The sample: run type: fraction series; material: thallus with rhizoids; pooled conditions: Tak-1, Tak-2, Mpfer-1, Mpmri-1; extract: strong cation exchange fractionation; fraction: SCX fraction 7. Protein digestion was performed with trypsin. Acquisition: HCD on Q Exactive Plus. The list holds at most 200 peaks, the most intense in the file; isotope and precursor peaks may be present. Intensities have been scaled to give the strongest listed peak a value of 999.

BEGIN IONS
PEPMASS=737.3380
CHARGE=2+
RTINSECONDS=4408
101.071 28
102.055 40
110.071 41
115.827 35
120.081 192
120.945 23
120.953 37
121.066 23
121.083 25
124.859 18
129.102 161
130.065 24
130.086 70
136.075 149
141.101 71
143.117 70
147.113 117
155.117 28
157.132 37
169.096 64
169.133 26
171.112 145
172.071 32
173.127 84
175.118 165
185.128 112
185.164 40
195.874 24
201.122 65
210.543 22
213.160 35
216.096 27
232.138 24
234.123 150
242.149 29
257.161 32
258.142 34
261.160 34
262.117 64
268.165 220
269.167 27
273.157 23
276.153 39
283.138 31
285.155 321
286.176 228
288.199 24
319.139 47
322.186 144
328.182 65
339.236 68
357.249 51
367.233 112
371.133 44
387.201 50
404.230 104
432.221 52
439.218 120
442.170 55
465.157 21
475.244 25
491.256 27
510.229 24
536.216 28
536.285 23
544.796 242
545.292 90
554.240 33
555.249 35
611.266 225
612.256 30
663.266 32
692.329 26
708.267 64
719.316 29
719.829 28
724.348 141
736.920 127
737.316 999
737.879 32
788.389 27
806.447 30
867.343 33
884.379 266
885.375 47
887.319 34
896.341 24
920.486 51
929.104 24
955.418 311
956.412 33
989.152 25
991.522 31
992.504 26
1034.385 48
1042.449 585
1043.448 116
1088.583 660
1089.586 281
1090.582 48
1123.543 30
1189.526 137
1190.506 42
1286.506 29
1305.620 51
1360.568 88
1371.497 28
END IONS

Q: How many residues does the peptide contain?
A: 13 amino acid residues.

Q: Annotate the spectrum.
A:
147.113,y1 +K
276.153,y2 +E
439.218,y3 +Y
554.240,y4 +D
611.266,y5 +G
724.348,y6 +I
884.379,y7 +C[Carbamidomethyl]
955.418,y8 +A
1042.449,y9 +S
1189.526,y10 +F
1360.568,y12 +GN
171.112,b2 +LG
285.155,b3 +N
432.221,b4 +F
129.102,y1-H2O
130.086,y1-NH3
258.142,y2-H2O
143.117,a2
257.161,a3
404.230,a4
172.071,internal GN
234.123,internal NF-CO
262.117,internal NF
319.139,internal GNF
465.157,internal GDYE
102.055,E immonium
120.081,F immonium
136.075,Y immonium
885.375,y7 13C
1043.448,y9 13C

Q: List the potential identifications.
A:
1. LGNFSAC[Carbamidomethyl]IGDYEK - 99%

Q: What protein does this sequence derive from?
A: Signal recognition particle subunit SRP72 (Mp_3g01460, A0AAF6AWB6), residues 159 to 171; number of other genes with the same peptide: 1.

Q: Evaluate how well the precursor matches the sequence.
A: The calculated value is m/z 737.3376, and the resulting error is +0.6 ppm.

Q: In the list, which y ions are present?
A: y1, y2, y3, y4, y5, y6, y7, y8, y9, y10 and y12.

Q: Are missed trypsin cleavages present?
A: None.